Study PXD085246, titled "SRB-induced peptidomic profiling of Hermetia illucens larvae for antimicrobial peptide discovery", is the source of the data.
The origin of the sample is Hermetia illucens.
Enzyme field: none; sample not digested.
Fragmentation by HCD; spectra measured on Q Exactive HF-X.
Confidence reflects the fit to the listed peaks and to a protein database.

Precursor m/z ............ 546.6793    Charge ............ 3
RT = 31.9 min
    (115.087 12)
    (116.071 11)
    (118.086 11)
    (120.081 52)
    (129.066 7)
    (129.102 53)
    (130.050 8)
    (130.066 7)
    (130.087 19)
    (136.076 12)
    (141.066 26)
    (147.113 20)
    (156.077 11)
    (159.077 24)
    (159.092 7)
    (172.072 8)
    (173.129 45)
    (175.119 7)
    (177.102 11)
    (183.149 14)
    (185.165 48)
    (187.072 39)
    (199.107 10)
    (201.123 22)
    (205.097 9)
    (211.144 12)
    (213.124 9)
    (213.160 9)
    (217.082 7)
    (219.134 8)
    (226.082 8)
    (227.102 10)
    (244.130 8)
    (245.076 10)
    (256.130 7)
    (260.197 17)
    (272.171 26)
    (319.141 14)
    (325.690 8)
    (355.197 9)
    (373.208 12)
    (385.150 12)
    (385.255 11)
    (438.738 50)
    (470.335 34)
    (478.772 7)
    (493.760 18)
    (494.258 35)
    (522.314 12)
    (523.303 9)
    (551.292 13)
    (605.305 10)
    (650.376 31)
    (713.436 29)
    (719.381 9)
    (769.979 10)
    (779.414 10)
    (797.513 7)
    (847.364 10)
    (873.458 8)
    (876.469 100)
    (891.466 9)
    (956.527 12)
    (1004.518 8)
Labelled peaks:
m/z 129.102: y1-H2O
m/z 130.087: y1-NH3
m/z 147.113: y1
m/z 185.165: a2
m/z 213.160: b2
m/z 260.197: y2
m/z 470.335: y4
m/z 478.772: b8²⁺
m/z 713.436: y12²⁺
m/z 769.979: y13²⁺
m/z 797.513: y7
Candidates:
1) VIDKEKKDVIPILK - confident
Formula: C76H136N18O21; Calculated mass: 1637.0127 Da; Explained intensity: 23%; Bond coverage: 7 of 13; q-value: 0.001; Precursor neutral mass: 1637.016 Da; Residues whose order the peaks leave open: D3-K7, V9-I10, P11-I12
Apparently also in the isolation window: ADENGFQPEGAHLPR, 3+, precursor 546.59. Ions: y1 175.119, b2 187.072, y2 272.171, y3 385.255, y4 522.314, y6 650.376, y7 779.414, y8 876.469